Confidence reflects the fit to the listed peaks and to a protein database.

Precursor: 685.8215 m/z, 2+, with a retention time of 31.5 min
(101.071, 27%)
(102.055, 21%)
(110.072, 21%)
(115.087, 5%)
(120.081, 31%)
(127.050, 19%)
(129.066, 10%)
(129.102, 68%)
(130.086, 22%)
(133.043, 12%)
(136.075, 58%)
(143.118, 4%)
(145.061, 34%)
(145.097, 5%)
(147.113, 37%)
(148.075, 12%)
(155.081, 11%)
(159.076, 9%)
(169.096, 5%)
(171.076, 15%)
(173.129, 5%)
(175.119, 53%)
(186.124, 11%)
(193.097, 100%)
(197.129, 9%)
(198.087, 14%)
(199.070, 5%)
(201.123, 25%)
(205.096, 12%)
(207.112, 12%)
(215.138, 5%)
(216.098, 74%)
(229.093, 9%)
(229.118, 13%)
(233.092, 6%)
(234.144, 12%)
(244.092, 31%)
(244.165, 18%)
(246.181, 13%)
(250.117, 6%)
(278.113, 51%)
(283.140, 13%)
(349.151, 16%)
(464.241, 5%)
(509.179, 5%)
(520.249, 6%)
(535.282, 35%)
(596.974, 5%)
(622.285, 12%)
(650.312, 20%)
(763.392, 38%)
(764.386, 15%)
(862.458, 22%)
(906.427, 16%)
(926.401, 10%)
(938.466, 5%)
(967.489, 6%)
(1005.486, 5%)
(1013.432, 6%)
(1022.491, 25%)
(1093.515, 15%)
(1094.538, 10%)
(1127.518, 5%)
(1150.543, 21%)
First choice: [Carbamidomethyl]-YGAC[Carbamidomethyl]VIDASTTR
Assignment confidence: 0.85
PTMs: carbamidomethylation on the N-terminus and carbamidomethylation on C4; Molecular formula: C56H91N17O21S; Explained intensity: 39%; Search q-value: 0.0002; Protein's organism: Phaeodactylum tricornutum; Measured neutral mass: 1369.628 Da; Residues the ladder does not order: S9-T11
Identified fragments: y1 at 175.119, y4 at 464.241, y5 at 535.282, y6 at 650.312, y7 at 763.392, y8 at 862.458, y9 at 1022.491, y10 at 1093.515, y11 at 1150.543, b2 at 278.113, b3 at 349.151, b4 at 509.179, a1 at 193.097, a2 at 250.117, immonium C(cam) at 133.043, immonium Y at 136.075

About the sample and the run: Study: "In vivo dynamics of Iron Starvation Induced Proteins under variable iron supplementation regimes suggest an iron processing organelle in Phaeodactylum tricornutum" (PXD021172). Sample from Phaeodactylum tricornutum. Recorded for this sample: material: cells. The digesting enzyme was trypsin. Measured on Q Exactive Plus.